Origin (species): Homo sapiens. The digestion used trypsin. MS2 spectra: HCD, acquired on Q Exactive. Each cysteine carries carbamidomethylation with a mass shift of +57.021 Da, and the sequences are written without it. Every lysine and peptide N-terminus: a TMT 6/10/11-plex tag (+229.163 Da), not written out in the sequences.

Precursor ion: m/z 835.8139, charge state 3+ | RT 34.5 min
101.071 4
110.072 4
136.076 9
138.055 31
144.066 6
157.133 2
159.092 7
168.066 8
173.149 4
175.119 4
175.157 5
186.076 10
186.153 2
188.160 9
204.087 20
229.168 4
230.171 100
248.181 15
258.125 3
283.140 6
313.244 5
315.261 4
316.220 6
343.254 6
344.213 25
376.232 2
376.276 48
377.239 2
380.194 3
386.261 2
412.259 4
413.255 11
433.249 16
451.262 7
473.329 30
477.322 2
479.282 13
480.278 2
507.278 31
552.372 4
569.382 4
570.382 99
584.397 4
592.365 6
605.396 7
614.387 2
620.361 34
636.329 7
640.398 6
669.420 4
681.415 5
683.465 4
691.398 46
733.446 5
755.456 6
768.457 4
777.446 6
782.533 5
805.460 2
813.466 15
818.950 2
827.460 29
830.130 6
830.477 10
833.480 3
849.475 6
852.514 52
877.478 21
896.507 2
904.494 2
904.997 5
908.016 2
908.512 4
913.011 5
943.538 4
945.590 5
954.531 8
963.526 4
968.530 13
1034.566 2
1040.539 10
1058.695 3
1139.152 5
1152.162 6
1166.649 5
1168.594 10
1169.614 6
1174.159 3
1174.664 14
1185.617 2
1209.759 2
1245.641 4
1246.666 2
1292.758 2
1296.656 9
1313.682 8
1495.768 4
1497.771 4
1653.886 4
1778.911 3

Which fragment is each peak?
376.276 (y1 +K) | 473.329 (y2 +P) | 570.382 (y3 +P) | 755.456 (y5 +GQ) | 852.514 (y6 +P) | 605.396 (y7^2+ +K) | 669.420 (y8^2+ +Q) | 733.446 (y9^2+ +Q) | 908.016 (y11^2+ +WY) | 943.538 (y12^2+ +A) | 344.213 (b1 +N) | 507.278 (b2 +Y) | 620.361 (b3 +L) | 691.398 (b4 +A) | 877.478 (b5 +W) | 1040.539 (b6 +Y) | 1168.594 (b7 +Q) | 1296.656 (b8 +Q) | 827.460 (b9^2+ +K) | 904.494 (b11^2+ +PG) | 968.530 (b12^2+ +Q) | 552.372 (y3-18) | 681.415 (y4-17) | 818.950 (b9-17^2+) | 316.220 (a1) | 479.282 (a2) | 592.365 (a3) | 830.130 (prec-17^3+) | 258.125 (internal AW) | 283.140 (internal PGQ) | 380.194 (internal PGQP) | 640.398 (internal QKPG) | 777.446 (internal YQQK) | 101.071 (immonium Q) | 136.076 (immonium Y) | 159.092 (immonium W) | 230.171 (intact tag) | 908.512 (y11^2+ 13C)

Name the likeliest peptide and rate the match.
NYLAWYQQKPGQPPK
Confidence: 0.99

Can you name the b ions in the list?
b1, b2, b3, b4, b5, b6, b7, b8, b9, b11 and b12.

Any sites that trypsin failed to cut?
Count: 0.

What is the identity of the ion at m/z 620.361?
m/z: 620.361 | Ion: b3 | Description: the first 3 residues (NYL), charge 1+